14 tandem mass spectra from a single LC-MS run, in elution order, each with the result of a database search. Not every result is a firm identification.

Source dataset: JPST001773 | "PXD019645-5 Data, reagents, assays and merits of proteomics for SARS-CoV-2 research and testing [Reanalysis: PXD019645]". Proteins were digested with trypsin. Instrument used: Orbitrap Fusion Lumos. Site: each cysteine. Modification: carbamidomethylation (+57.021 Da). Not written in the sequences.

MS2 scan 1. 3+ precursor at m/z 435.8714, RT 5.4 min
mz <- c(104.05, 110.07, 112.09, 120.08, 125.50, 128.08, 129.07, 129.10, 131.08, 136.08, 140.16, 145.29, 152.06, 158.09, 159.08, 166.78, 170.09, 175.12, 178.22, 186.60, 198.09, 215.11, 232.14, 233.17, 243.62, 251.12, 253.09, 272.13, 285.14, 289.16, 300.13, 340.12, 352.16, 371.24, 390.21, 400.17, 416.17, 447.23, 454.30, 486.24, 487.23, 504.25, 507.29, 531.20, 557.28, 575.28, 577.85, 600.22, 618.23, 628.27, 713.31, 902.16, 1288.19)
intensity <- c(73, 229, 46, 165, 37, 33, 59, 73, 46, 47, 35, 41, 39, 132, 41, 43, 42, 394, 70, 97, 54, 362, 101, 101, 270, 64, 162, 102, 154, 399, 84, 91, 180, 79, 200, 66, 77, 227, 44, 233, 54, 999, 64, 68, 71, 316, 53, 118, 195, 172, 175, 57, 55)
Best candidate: MFHDSLAGGTGGR (secure, 99%)
PTMs: none
Monoisotopic mass: 1304.5932 Da
Precursor error: -0.6 ppm
Intensity explained: 80%
Neutral mass: 1304.592 Da
Order taken from the database: M1-H3
Fragment ions: 175.12 y1, 232.14 y2, 289.16 y3, 390.21 y4, 447.23 y5, 504.25 y6, 575.28 y7, 416.17 b3, 531.20 b4, 618.23 b5, 158.09 y1-NH3, 215.11 y2-NH3, 272.13 y3-NH3, 186.60 y4-H2O 2+, 486.24 y6-H2O, 487.23 y6-NH3, 243.62 y6-H2O 2+, 557.28 y7-H2O, 600.22 b5-H2O, 713.31 b6-H2O, 251.12 a2, 129.07 internal AG, 131.08 internal GT-CO, 159.08 internal GT, 253.09 internal HD, 285.14 internal FH, 340.12 internal HDS, 104.05 imm. M, 110.07 imm. H, 112.09 imm. R-NH3, 120.08 imm. F

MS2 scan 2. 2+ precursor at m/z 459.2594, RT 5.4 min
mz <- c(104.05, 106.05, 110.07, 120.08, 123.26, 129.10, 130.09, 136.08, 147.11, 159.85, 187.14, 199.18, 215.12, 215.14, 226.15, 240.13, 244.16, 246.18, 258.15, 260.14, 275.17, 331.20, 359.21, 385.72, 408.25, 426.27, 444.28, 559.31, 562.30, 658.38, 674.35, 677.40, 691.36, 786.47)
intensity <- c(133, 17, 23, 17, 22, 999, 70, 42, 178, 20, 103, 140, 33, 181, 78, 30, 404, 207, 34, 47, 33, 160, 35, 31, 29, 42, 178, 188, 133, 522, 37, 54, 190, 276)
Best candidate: MKVDLSPK (secure, 99%)
PTMs: none
Monoisotopic mass: 916.5052 Da
Precursor error: -1.0 ppm
Intensity explained: 71%
Neutral mass: 916.504 Da
Order taken from the database: none
Fragment ions: 147.11 y1, 244.16 y2, 331.20 y3, 444.28 y4, 559.31 y5, 658.38 y6, 786.47 y7, 260.14 b2, 359.21 b3, 674.35 b6, 129.10 y1-H2O, 130.09 y1-NH3, 226.15 y2-H2O, 426.27 y4-H2O, 104.05 imm. M

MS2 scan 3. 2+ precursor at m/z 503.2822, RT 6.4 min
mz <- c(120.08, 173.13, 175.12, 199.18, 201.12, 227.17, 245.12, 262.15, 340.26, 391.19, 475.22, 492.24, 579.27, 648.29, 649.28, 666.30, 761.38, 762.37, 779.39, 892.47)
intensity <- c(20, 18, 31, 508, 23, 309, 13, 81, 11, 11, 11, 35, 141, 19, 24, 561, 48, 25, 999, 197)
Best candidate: ILLSSTESR (secure, 99%)
PTMs: none
Monoisotopic mass: 1004.5502 Da
Precursor error: -0.4 ppm
Intensity explained: 99%
Neutral mass: 1004.550 Da
Order taken from the database: none
Fragment ions: 175.12 y1, 262.15 y2, 391.19 y3, 492.24 y4, 579.27 y5, 666.30 y6, 779.39 y7, 892.47 y8, 227.17 b2, 340.26 b3, 245.12 y2-NH3, 475.22 y4-NH3, 648.29 y6-H2O, 649.28 y6-NH3, 761.38 y7-H2O, 762.37 y7-NH3, 199.18 a2, 173.13 internal LS-CO, 201.12 internal LS

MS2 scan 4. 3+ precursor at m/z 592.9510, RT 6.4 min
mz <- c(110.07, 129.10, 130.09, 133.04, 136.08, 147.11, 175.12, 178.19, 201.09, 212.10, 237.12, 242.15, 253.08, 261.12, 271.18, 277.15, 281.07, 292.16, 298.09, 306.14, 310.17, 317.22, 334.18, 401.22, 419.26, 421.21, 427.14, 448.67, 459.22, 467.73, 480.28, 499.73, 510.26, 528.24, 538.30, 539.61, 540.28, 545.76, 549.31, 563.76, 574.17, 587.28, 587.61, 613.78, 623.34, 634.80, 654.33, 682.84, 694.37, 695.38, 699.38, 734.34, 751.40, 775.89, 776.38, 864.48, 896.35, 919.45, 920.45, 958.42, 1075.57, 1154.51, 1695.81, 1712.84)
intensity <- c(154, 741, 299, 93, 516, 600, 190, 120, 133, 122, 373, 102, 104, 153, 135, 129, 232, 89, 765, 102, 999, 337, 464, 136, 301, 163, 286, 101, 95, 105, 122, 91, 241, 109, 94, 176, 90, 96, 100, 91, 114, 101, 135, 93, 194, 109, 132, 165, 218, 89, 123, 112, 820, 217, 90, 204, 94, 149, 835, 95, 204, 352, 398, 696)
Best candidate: CHEM(ox)KPNLGAIAEYK (secure, 99%)
PTMs: oxidation on M4
Monoisotopic mass: 1775.8335 Da
Precursor error: -1.3 ppm
Intensity explained: 54%
Neutral mass: 1775.831 Da
Order taken from the database: P6-N7, A12-E13
Fragment ions: 147.11 y1, 310.17 y2, 510.26 y4, 623.34 y5, 694.37 y6, 751.40 y7, 864.48 y8, 1075.57 y10, 538.30 y10 2+, 539.61 y14 3+, 298.09 b2, 427.14 b3, 574.17 b4, 1154.51 b10, 734.34 b13 2+, 129.10 y1-H2O, 130.09 y1-NH3, 292.16 y2-H2O, 421.21 y3-H2O, 896.35 b7-NH3, 448.67 b7-NH3 2+, 133.04 a1, 587.28 precursor-NH3 3+, 201.09 internal AE, 212.10 internal PN, 242.15 internal LGA, 110.07 imm. H, 136.08 imm. Y

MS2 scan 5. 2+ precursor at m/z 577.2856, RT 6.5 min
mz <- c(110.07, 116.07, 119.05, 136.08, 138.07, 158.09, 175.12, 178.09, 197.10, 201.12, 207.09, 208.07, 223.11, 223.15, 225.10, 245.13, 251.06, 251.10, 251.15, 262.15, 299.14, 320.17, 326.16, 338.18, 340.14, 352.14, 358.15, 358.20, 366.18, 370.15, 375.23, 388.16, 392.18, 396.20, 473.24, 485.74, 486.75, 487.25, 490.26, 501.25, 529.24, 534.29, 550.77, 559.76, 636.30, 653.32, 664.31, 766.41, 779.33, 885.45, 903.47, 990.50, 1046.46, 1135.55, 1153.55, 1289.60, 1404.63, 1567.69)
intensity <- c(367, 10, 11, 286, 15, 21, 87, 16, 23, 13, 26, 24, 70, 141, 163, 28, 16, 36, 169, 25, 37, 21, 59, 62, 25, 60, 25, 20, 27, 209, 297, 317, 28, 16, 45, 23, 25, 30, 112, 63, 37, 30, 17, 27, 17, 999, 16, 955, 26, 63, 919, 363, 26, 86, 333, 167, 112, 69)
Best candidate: YSHLYDLSR (secure, 99%)
PTMs: none
Monoisotopic mass: 1152.5564 Da
Precursor error: +0.2 ppm
Intensity explained: 87%
Neutral mass: 1152.557 Da
Order taken from the database: none
Fragment ions: 175.12 y1, 262.15 y2, 375.23 y3, 490.26 y4, 653.32 y5, 766.41 y6, 903.47 y7, 990.50 y8, 251.10 b2, 388.16 b3, 501.25 b4, 664.31 b5, 779.33 b6, 158.09 y1-NH3, 245.13 y2-NH3, 358.20 y3-NH3, 636.30 y5-NH3, 885.45 y7-H2O, 486.75 y8-H2O 2+, 370.15 b3-H2O, 223.11 a2, 1153.55 precursor, 197.10 internal SH-CO, 201.12 internal LS, 207.09 internal SH-H2O, 223.15 internal HL-CO, 225.10 internal SH, 251.15 internal HL, 320.17 internal SHL-H2O, 338.18 internal SHL, 392.18 internal LYD, 529.24 internal HLYD, 110.07 imm. H, 136.08 imm. Y, 487.25 y8-H2O 2+ 13C

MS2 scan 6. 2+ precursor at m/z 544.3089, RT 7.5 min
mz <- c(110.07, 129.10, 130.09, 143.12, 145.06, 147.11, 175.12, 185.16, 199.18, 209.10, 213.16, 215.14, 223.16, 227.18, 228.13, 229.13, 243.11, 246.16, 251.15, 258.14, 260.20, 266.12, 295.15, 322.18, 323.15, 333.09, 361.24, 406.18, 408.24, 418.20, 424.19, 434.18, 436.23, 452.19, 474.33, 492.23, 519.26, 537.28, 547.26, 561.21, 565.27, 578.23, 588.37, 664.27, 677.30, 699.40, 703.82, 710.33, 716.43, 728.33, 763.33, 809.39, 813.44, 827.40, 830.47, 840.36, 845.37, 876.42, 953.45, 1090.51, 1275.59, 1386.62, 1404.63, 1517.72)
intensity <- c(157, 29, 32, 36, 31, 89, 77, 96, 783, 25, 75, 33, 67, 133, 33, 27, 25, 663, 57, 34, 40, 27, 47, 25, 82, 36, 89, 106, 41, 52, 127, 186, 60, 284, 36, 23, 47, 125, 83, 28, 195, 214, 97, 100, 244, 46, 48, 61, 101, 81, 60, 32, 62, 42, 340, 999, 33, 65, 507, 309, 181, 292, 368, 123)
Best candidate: SGLNQNLTLK (probable, 90%)
PTMs: none
Monoisotopic mass: 1086.6033 Da
Precursor error: -0.1 ppm
Intensity explained: 12%
Neutral mass: 1086.603 Da
Order taken from the database: S1-G2
Fragment ions: 147.11 y1, 260.20 y2, 361.24 y3, 474.33 y4, 588.37 y5, 716.43 y6, 830.47 y7, 145.06 b2, 258.14 b3, 129.10 y1-H2O, 130.09 y1-NH3, 699.40 y6-NH3, 813.44 y7-NH3
Apparently also in the isolation window: LIEGGAHIYVCGDAR (3+, m/z 544.27): 175.12 y1, 227.18 b2, 246.16 y2, 418.20 y4, 578.23 y5, 677.30 y6, 840.36 y7, 953.45 y8, 1090.51 y9, 1275.59 y12, 1404.63 y13, 1517.72 y14

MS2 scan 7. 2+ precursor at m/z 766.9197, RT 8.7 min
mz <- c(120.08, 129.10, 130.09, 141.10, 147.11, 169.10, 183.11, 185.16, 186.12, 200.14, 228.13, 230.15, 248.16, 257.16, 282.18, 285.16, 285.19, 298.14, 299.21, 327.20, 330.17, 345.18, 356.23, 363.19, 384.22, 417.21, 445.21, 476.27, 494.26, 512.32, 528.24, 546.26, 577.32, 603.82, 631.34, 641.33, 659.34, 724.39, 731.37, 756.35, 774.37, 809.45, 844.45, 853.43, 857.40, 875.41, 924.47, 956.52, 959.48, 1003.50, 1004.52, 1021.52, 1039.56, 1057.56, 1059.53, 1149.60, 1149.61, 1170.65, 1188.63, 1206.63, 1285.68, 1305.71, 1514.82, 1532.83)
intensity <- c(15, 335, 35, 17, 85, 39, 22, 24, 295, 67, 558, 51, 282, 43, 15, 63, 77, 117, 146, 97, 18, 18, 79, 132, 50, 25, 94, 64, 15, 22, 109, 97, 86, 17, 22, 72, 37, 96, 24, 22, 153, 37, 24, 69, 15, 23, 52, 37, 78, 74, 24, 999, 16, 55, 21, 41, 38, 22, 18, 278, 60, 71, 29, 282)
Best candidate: GGLVGKPAEFTIDTK (secure, 99%)
PTMs: none
Monoisotopic mass: 1531.8246 Da
Precursor error: +0.2 ppm
Intensity explained: 86%
Neutral mass: 1531.825 Da
Order taken from the database: G1-L3
Fragment ions: 147.11 y1, 248.16 y2, 363.19 y3, 476.27 y4, 577.32 y5, 724.39 y6, 853.43 y7, 924.47 y8, 1021.52 y9, 1149.61 y10, 1206.63 y11, 603.82 y11 2+, 1305.71 y12, 228.13 b3, 327.20 b4, 384.22 b5, 512.32 b6, 809.45 b9, 956.52 b10, 1057.56 b11, 1170.65 b12, 1285.68 b13, 129.10 y1-H2O, 130.09 y1-NH3, 230.15 y2-H2O, 345.18 y3-H2O, 1003.50 y9-H2O, 1188.63 y11-H2O, 1039.56 b11-H2O, 200.14 a3, 299.21 a4, 356.23 a5, 1532.83 precursor, 141.10 internal PA-CO, 169.10 internal PA, 186.12 internal GK, 285.19 internal VGK, 298.14 internal PAE, 330.17 internal TID, 445.21 internal PAEF, 546.26 internal PAEFT, 659.34 internal PAEFTI, 120.08 imm. F

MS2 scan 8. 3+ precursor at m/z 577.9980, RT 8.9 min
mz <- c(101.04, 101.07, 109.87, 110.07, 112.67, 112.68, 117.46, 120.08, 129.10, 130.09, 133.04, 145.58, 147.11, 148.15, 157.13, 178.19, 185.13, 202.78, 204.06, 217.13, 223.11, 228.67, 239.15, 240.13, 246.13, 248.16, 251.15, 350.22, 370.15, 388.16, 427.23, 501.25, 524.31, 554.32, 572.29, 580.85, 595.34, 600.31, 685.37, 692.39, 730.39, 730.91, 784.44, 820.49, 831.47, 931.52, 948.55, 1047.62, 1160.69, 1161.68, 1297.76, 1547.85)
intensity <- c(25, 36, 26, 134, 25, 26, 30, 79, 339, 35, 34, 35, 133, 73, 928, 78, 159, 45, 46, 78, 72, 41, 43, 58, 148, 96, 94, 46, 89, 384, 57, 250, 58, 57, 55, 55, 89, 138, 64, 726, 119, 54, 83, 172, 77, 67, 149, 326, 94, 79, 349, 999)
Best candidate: AISYHLVQKPFSLTK (secure, 99%)
PTMs: none
Monoisotopic mass: 1730.9719 Da
Precursor error: +0.1 ppm
Intensity explained: 81%
Neutral mass: 1730.972 Da
Order taken from the database: A1-I2, F11-L13
Fragment ions: 147.11 y1, 248.16 y2, 595.34 y5, 692.39 y6, 820.49 y7, 948.55 y8, 1047.62 y9, 524.31 y9 2+, 1160.69 y10, 580.85 y10 2+, 1297.76 y11, 730.91 y12 2+, 1547.85 y13, 185.13 b2, 685.37 b6, 784.44 b7, 129.10 y1-H2O, 130.09 y1-NH3, 931.52 y8-NH3, 157.13 a2, 251.15 internal HL, 350.22 internal HLV, 370.15 internal SYH-H2O, 388.16 internal SYH, 501.25 internal ISYH, 101.07 imm. Q, 110.07 imm. H, 120.08 imm. F

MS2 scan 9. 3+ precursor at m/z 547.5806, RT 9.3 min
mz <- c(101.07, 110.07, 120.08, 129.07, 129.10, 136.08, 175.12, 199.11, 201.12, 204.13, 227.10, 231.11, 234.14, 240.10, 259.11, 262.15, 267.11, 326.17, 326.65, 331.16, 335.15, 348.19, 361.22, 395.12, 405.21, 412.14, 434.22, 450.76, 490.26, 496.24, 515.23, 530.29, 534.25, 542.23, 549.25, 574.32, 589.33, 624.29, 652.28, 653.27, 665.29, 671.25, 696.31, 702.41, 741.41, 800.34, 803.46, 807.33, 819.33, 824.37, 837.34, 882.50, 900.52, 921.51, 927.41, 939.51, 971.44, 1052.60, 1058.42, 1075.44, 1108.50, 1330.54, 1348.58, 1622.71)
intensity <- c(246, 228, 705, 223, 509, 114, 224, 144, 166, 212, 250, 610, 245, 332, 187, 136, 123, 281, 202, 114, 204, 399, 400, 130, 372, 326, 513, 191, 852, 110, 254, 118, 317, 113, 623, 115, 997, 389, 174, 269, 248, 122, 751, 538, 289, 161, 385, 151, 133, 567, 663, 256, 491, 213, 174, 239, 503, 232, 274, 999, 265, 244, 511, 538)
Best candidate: QFQEHFQFDVCR (secure, 99%)
PTMs: only the fixed ones
Monoisotopic mass: 1639.7202 Da
Precursor error: -0.1 ppm
Intensity explained: 38%
Neutral mass: 1639.720 Da
Order taken from the database: Q1-E4
Fragment ions: 175.12 y1, 335.15 y2, 434.22 y3, 549.25 y4, 696.31 y5, 824.37 y6, 971.44 y7, 1108.50 y8, 807.33 y6-NH3, 1348.58 y10-NH3, 259.11 b2-NH3, 515.23 b4-H2O, 652.28 b5-H2O, 653.27 b5-NH3, 326.65 b5-H2O 2+, 800.34 b6-NH3, 927.41 b7-H2O, 1075.44 b8-NH3, 101.07 a1, 542.23 internal FQEH, 110.07 imm. H, 120.08 imm. F

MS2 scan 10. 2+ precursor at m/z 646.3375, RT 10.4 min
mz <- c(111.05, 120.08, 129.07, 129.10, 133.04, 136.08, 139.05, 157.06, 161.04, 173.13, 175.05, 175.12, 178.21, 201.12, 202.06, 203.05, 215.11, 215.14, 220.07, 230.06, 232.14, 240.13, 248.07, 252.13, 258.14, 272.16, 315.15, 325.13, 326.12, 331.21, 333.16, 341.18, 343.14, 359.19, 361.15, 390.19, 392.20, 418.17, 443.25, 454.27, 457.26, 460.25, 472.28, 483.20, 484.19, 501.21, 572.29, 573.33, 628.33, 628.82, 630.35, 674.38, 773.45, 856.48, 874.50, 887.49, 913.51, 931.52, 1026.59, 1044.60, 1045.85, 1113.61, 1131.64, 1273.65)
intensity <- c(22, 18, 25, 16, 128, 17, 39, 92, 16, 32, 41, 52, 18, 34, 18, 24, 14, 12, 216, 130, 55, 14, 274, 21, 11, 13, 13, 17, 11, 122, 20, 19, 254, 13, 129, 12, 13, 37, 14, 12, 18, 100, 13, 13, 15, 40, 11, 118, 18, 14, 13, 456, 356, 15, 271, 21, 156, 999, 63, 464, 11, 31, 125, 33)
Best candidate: CSLGTVTLEVGR (secure, 99%)
PTMs: only the fixed ones
Monoisotopic mass: 1290.6602 Da
Precursor error: +0.2 ppm
Intensity explained: 88%
Neutral mass: 1290.660 Da
Order taken from the database: none
Fragment ions: 175.12 y1, 232.14 y2, 331.21 y3, 460.25 y4, 573.33 y5, 674.38 y6, 773.45 y7, 874.50 y8, 931.52 y9, 1044.60 y10, 1131.64 y11, 248.07 b2, 361.15 b3, 418.17 b4, 215.11 y2-NH3, 856.48 y8-H2O, 913.51 y9-H2O, 457.26 y9-H2O 2+, 1026.59 y10-H2O, 230.06 b2-H2O, 343.14 b3-H2O, 501.21 b5-H2O, 133.04 a1, 220.07 a2, 333.16 a3, 173.13 internal SL-CO, 201.12 internal SL, 215.14 internal TL, 240.13 internal SLG-H2O, 258.14 internal SLG, 272.16 internal LGT, 359.19 internal SLGT, 443.25 internal VTLE

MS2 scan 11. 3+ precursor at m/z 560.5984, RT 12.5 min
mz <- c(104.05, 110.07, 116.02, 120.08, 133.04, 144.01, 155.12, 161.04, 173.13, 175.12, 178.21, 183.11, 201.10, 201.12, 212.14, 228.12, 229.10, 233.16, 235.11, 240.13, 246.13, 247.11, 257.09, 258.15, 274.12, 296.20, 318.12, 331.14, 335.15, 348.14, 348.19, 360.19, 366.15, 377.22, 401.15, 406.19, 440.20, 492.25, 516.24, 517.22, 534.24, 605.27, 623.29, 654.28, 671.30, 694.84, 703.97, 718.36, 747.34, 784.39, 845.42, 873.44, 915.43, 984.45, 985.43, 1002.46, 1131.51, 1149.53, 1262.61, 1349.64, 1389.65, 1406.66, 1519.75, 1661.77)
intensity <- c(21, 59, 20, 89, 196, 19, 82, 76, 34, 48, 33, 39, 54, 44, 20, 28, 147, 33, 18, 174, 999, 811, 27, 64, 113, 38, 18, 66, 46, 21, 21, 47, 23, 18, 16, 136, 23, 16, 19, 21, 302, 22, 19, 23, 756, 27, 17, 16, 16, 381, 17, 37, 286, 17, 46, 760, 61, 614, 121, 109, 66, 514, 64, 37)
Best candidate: CLGSLFSMLHQACR (secure, 99%)
PTMs: only the fixed ones
Monoisotopic mass: 1678.7742 Da
Precursor error: -0.5 ppm
Intensity explained: 79%
Neutral mass: 1678.773 Da
Order taken from the database: none
Fragment ions: 175.12 y1, 335.15 y2, 406.19 y3, 534.24 y4, 671.30 y5, 784.39 y6, 915.43 y7, 1002.46 y8, 1149.53 y9, 1262.61 y10, 1349.64 y11, 1406.66 y12, 1519.75 y13, 274.12 b2, 331.14 b3, 318.12 y2-NH3, 516.24 y4-H2O, 517.22 y4-NH3, 654.28 y5-NH3, 984.45 y8-H2O, 985.43 y8-NH3, 1131.51 y9-H2O, 694.84 y12-H2O 2+, 747.34 b7-H2O, 133.04 a1, 246.13 a2, 173.13 internal SL-CO, 183.11 internal SL-H2O, 201.12 internal SL, 235.11 internal FS, 240.13 internal LGS-H2O, 258.15 internal LGS, 348.14 internal FSM-H2O, 348.19 internal SLF, 366.15 internal FSM, 104.05 imm. M, 110.07 imm. H, 120.08 imm. F

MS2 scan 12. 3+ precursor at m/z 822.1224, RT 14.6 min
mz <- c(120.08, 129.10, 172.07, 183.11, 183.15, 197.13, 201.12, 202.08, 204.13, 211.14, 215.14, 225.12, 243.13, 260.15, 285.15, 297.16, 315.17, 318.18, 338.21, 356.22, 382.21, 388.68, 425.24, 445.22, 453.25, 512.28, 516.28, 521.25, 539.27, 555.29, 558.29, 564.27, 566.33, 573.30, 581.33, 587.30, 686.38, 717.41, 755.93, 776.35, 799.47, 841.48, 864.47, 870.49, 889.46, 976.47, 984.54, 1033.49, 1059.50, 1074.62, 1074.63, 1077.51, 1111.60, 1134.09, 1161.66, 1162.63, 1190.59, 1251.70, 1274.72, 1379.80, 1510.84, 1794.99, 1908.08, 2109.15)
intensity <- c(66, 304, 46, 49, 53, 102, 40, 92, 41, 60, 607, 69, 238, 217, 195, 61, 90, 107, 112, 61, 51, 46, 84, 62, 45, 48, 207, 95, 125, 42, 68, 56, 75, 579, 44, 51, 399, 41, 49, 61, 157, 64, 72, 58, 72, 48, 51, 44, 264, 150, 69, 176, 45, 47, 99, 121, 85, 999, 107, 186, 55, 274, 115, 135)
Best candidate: EILSNINGIMKPGLNAILGPTGGGK (secure, 99%)
PTMs: none
Monoisotopic mass: 2463.3519 Da
Precursor error: -2.7 ppm
Intensity explained: 67%
Neutral mass: 2463.345 Da
Order taken from the database: E1-I2, S4-N5, N7-I9, P12-L14, N15-A16, P20-T21, G24-K25
Fragment ions: 204.13 y2, 318.18 y4, 516.28 y6, 573.30 y7, 686.38 y8, 799.47 y9, 984.54 y11, 1251.70 y14, 1379.80 y15, 1510.84 y16, 755.93 y16 2+, 1794.99 y19, 1908.08 y20, 2109.15 y22, 243.13 b2, 356.22 b3, 129.10 y1-H2O, 555.29 y7-H2O, 225.12 b2-H2O, 338.21 b3-H2O, 425.24 b4-H2O, 215.14 a2, 172.07 internal NG, 183.11 internal LS-H2O, 201.12 internal LS, 202.08 internal SN, 285.15 internal ING, 297.16 internal LSN-H2O, 315.17 internal LSN, 382.21 internal PGLN, 453.25 internal PGLNA, 566.33 internal PGLNAI

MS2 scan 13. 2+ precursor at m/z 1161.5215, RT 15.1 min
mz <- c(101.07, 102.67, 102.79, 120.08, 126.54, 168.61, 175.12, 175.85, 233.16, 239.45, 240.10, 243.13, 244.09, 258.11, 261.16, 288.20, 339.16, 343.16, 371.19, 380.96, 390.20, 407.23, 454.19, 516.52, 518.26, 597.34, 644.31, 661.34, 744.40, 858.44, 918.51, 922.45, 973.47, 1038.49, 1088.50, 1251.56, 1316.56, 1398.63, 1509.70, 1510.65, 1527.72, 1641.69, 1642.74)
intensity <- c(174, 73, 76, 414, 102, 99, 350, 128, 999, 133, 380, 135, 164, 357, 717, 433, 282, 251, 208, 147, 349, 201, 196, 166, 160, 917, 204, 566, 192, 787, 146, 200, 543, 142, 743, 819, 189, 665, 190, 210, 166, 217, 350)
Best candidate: FLEQVDQFYDDNFPM(ox)EIR (probable, 90%)
PTMs: oxidation on M15
Monoisotopic mass: 2321.0310 Da
Precursor error: -1.1 ppm
Intensity explained: 68%
Neutral mass: 2321.028 Da
Order taken from the database: F1-L2, V5-F13, P14-E16
Fragment ions: 175.12 y1, 288.20 y2, 661.34 y5, 261.16 b2, 390.20 b3, 518.26 b4, 597.34 y5-CH4SO, 644.31 y5-NH3, 744.40 y6-CH4SO, 858.44 y7-CH4SO, 973.47 y8-CH4SO, 1088.50 y9-CH4SO, 1251.56 y10-CH4SO, 1398.63 y11-CH4SO, 233.16 a2, 343.16 internal QVD, 371.19 internal LEQ, 101.07 imm. Q, 120.08 imm. F

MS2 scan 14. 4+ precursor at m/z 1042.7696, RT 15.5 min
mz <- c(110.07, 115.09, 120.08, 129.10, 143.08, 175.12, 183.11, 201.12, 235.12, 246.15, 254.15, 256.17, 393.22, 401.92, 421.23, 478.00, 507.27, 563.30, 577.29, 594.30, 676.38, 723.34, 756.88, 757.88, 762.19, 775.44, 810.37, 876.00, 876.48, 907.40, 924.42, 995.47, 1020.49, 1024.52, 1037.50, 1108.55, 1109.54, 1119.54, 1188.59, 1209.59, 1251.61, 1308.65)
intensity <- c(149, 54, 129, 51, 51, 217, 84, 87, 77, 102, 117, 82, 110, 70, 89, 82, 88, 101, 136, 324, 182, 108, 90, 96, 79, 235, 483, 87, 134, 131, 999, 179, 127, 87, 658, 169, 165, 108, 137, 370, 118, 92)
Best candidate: AALPSHVVTM(ox)LDNFPTNLHPMSQLSAAVTALNSESNFAR (favoured, 80%); AALPSHVVTMLDNFPTNLHPM(ox)SQLSAAVTALNSESNFAR (outside chance, 10%)
Same sequence; the site is what is uncertain.
Neutral mass: 4167.049 Da
Fragment ions (top candidate): 175.12 y1, 246.15 y2, 393.22 y3, 507.27 y4, 594.30 y5, 723.34 y6, 810.37 y7, 924.42 y8, 1037.50 y9, 1209.59 y11, 1308.65 y12, 143.08 b2, 256.17 b3, 676.38 b7, 775.44 b8, 756.88 b14 2+, 907.40 y8-NH3, 115.09 a2, 183.11 internal VT-H2O, 201.12 internal VT, 235.12 internal HP, 563.30 internal PTNLH, 110.07 imm. H, 120.08 imm. F